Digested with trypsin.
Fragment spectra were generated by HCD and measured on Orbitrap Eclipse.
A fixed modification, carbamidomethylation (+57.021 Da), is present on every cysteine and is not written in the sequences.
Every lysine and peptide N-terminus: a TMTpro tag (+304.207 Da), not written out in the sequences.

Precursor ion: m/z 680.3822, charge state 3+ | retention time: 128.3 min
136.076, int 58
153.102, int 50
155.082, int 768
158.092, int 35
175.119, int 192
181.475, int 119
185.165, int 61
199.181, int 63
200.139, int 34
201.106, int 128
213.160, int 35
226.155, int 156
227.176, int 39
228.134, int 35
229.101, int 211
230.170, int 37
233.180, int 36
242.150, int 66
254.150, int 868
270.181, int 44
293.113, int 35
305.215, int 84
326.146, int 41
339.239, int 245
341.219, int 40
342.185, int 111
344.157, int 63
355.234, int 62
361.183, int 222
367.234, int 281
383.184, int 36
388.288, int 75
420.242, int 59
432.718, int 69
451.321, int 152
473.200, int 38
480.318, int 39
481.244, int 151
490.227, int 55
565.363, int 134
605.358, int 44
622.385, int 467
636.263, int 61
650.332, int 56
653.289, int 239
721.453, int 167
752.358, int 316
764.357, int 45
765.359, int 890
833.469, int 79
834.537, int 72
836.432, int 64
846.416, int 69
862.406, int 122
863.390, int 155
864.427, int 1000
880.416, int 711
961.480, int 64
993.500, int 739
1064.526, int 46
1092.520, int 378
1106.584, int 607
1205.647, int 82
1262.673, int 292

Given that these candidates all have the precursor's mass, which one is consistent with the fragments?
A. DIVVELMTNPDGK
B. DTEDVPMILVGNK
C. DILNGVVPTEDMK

B, that is, DTEDVPMILVGNK. Matches among the b and y ions: 2 for A, 11 for B and 2 for C.

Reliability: confident, 99%
Peaks accounted for: 864.427 b5, 765.359 b4, 622.385 y3, 1092.520 b7, 721.453 y4, 451.321 y1, 565.363 y2, 342.185 internal PMI, 305.215 tag ion, 834.537 y5, 846.416 b5-H2O, 961.480 b6, 836.432 a5, 420.242 b1, 650.332 b3, 1064.526 a7, 270.181 internal LVG, 605.358 y3-NH3